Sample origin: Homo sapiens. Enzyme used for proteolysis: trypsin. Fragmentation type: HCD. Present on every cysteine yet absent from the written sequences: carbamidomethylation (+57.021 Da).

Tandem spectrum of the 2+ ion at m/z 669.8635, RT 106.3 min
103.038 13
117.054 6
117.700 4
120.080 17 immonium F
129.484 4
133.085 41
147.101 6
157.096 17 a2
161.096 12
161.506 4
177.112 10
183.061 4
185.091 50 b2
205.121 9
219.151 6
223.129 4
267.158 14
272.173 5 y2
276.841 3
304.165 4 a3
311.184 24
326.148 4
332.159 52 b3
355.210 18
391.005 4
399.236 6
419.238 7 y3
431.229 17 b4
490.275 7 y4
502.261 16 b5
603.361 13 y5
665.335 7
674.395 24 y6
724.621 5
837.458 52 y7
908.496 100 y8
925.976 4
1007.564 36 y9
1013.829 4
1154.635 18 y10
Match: (+42.01)-AAFVAYALAFPR
Match confidence: 99%
Close rivals: none
Calculated monoisotopic mass: 1337.7132 Da
Mass error: -0.6 ppm
Share of listed intensity explained: 67%
Protein match: Nicotinate phosphoribosyltransferase (NAPRT, Q6XQN6)
Location: 270-281
Measured neutral mass: 1337.712 Da
Residues whose order the peaks leave open: A1-A2, P11-R12